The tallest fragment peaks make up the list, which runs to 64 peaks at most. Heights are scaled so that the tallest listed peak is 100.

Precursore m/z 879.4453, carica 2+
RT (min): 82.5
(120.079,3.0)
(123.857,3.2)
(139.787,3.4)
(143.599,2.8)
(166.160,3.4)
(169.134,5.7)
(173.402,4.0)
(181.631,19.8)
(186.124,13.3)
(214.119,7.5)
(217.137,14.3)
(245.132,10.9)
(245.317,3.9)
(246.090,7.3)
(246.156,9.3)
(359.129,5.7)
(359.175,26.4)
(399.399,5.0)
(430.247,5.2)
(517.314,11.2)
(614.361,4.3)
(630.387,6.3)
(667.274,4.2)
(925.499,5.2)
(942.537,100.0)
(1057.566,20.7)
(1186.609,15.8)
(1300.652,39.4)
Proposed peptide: LMNVNEDPSQLSAIAR
Confidence in the match: very high, 99%
Molecular formula: C73H124N22O26S | Mass error: -1.0 ppm | Bonds covered: 8 of 15 | Neutral mass: 1756.876 Da | Stretches of unproven order: L1-M2, P8-L11, S12-I14, A15-R16
Peak assignments: int(NV-CO) (186.124), int(NV) (214.119), a(2) (217.137), b(2) (245.132), int(MN) (246.090), y(2) (246.156), b(3) (359.175), y(5) (517.314), y(9) (942.537), y(10) (1057.566), y(11) (1186.609), y(12) (1300.652)

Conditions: Organism(s): Arabidopsis thaliana. Experimental condition: genotype: DCS2 overexpression (YFP tag); treatment: immunoprecipitation bait DCS2 (YFP tag). The sample was digested using trypsin. Instrument: Orbitrap Fusion (fragmentation by HCD).